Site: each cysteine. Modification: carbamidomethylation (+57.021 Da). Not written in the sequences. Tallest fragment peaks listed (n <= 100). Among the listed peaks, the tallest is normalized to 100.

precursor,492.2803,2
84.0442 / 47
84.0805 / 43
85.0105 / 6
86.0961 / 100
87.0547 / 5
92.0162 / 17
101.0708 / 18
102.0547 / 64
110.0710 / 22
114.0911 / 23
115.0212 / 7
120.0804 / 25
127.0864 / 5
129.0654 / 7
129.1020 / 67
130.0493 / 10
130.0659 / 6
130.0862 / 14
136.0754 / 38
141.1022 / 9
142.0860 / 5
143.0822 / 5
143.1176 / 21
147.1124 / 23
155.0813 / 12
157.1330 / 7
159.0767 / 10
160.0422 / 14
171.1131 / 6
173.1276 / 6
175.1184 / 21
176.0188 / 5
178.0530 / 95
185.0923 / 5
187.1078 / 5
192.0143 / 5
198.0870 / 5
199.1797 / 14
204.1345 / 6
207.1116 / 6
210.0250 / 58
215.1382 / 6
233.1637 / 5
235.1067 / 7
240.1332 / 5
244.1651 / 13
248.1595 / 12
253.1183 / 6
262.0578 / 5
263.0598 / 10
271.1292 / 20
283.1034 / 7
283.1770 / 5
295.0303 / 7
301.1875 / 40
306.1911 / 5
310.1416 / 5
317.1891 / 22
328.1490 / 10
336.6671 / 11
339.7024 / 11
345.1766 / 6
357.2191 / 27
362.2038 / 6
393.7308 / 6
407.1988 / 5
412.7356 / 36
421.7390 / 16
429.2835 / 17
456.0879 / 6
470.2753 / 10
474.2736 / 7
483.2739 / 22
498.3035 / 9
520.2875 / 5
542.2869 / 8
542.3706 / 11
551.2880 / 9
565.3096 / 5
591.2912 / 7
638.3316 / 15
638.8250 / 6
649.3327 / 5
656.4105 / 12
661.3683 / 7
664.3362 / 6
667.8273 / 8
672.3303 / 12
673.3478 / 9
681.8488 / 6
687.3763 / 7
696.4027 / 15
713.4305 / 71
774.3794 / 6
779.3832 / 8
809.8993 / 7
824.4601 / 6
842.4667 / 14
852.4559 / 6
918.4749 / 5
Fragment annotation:
y1	147.1124
y2	244.1651
y3	301.1875
y4	429.2835
y5	542.3706
y6	656.4105
y7	713.4305
y7 2+	357.2191
y8	842.4667
y8 2+	421.7390
b1	142.0860
b2	271.1292
b3	328.1490
y1-H2O	129.1020
y1-NH3	130.0862
y3-H2O	283.1770
y7-NH3	696.4027
y8-H2O	824.4601
y8-H2O 2+	412.7356
b2-H2O	253.1183
b3-H2O	310.1416
a1	114.0911
precursor-H2O 2+	483.2739
immonium E-H2O	84.0442
immonium K-NH3	84.0805
immonium L/I	86.0961
immonium N	87.0547
immonium E	102.0547
Candidate peptides:
1. [+27.9949]-IEGNLKGPK - 0.80
2. something unlisted - 0.20
Neutral mass: 982.546 Da

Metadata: This sample is of Mus musculus origin. Experimental condition: material: keratinocytes; genotype: Cre-inducible TurboID-MAP3K1 transgenic. Cleavage enzyme: trypsin. MS2 spectra: HCD, acquired on Orbitrap Eclipse.